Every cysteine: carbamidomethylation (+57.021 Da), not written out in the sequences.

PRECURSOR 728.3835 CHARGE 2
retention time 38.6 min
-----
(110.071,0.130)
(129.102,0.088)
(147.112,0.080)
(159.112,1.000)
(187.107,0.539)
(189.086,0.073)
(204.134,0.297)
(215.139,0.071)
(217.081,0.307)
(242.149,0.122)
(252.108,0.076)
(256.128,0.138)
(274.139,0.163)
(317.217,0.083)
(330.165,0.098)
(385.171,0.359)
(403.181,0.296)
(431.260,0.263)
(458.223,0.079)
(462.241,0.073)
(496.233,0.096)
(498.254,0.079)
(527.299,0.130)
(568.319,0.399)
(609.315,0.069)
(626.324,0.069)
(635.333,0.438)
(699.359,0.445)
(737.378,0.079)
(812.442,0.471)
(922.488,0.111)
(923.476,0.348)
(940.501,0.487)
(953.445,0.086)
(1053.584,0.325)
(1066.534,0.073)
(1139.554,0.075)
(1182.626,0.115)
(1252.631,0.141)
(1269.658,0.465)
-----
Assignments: 147.112 y1; 204.134 y2; 317.217 y3; 431.260 y4; 568.319 y5; 699.359 y6; 812.442 y7; 940.501 y8; 1053.584 y9; 527.299 y9 2+; 1182.626 y10; 1269.658 y11; 635.333 y11 2+; 187.107 b2; 274.139 b3; 403.181 b4; 1139.554 b10; 1252.631 b11; 129.102 y1-H2O; 923.476 y8-NH3; 462.241 y8-NH3 2+; 256.128 b3-H2O; 385.171 b4-H2O; 498.254 b5-H2O; 159.112 a2; 189.086 internal SE-CO; 217.081 internal SE; 242.149 internal IQ; 252.108 internal HN; 330.165 internal SEI; 458.223 internal SEIQ; 496.233 internal LMHN; 110.071 H immonium
Putative peptide: SVSEIQLMHNLGK
Certainty: 99%
Theoretical neutral mass: 1454.7551 Da
Explained intensity: 94%
Bonds covered: 11 of 12
Residues the ladder does not order: S1-V2

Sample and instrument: Sample conditions: run type: standard. Peptides were fragmented with HCD. The sample consists of synthetic peptides.